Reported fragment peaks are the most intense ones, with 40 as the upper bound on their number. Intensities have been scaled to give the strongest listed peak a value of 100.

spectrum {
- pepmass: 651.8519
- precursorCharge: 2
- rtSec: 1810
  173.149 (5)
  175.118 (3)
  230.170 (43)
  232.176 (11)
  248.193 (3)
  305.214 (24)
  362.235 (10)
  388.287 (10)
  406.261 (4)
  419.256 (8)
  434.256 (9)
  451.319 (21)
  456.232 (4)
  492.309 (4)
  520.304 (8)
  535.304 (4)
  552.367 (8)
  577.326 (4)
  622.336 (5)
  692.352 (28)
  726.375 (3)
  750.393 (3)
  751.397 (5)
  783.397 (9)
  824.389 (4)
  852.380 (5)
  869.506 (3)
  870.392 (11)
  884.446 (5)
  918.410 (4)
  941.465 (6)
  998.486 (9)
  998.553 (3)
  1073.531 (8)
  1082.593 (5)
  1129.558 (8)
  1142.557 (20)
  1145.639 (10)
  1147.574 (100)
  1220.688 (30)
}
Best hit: (tmtpro)-GGTGDC(cam)K(tmtpro) - high, 99%
PTMs: a TMTpro tag on the N-terminus, carbamidomethylation on C6 and a TMTpro tag on K7; Matched intensity: 30%; Backbone bonds with an ion: 6 of 6; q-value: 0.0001; Source protein: Branched-chain-amino-acid aminotransferase, cytosolic (Bcat1, P24288); Organism: Mus musculus; Neutral mass: 1301.689 Da; Residues whose order the peaks leave open: none
Fragment ions: {"305.214": "tag ion", "362.235": "b1", "419.256": "b2", "451.319": "y1", "492.309": "a3", "520.304": "b3", "577.326": "b4", "692.352": "b5", "726.375": "y3", "783.397": "y4", "824.389": "a6", "852.380": "b6", "884.446": "y5", "941.465": "y6"}

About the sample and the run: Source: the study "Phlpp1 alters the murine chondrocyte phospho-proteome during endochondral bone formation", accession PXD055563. Sample source (organism): Mus musculus. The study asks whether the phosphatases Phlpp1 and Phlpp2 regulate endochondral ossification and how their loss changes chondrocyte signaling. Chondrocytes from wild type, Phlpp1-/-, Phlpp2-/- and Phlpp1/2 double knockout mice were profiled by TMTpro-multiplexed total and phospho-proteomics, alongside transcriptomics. Conditions of this sample: material: chondrocytes; extract: total protein (unenriched); fraction: 12. The proteins underwent trypsin digestion. The measurements were made on Orbitrap Fusion Lumos.